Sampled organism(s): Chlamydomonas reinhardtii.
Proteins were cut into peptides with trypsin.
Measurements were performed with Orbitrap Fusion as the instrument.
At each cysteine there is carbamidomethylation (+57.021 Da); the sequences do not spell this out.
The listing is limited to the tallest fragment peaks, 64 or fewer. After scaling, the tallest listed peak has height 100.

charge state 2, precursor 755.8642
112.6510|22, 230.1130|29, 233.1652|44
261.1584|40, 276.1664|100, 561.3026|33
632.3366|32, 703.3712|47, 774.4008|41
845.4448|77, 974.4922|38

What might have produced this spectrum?
LFEM(+15.99)EAAAAGLDTR
ID confidence: 0.99
Lower-ranked matches: none close

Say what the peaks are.
* 233.1652 = a2
* 261.1584 = b2
* 276.1664 = y2
* 561.3026 = y5
* 632.3366 = y6
* 703.3712 = y7
* 774.4008 = y8
* 845.4448 = y9
* 974.4922 = y10

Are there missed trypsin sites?
Zero missed sites.

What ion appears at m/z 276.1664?
mz=276.1664; ion=y2; description=the last 2 residues (TR), charge 1+

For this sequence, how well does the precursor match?
The m/z should be 755.8639 in theory, so the error is +0.3 ppm.

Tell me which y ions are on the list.
y2, y5, y6, y7, y8, y9 and y10.